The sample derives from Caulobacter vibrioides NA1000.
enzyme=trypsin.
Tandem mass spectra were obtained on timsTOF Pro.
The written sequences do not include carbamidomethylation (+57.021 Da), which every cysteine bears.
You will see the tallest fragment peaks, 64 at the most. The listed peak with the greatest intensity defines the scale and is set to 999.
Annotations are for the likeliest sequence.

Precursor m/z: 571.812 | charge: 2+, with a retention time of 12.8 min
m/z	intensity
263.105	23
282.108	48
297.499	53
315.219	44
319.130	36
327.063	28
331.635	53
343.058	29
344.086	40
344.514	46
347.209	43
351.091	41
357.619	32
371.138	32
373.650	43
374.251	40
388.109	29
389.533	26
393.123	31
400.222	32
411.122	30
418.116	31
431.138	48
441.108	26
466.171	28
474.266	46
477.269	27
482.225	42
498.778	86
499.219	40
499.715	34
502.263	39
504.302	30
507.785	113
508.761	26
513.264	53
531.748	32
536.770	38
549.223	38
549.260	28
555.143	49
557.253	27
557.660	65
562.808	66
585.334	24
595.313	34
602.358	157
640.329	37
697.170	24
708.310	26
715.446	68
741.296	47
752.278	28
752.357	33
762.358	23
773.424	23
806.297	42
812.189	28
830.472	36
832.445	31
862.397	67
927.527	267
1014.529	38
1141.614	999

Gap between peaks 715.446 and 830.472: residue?
A difference of 115.026 is observed; it matches aspartate (D), residue mass 115.027.

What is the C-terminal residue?
Lysine, symbol K.

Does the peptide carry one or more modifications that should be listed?
Nope.

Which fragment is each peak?
y3 +ARK	374.251
y5 +VE	602.358
y6 +I	715.446
y7 +D	830.472
y8 +P	927.527
y9^2 +S	507.785
b7	640.329
y5-NH3	585.334
y9-H2O^2	498.778
p-H2O^2	562.808

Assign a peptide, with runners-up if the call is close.
AGSPDIVEARK
Estimated confidence: 99%

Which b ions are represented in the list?
b7.

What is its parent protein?
Imidazolonepropionase related amidohydrolase (CCNA_02051, A0A0H3C8U8), residues 181 to 191.

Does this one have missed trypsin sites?
Cleavage was missed after R10, for a total of 1.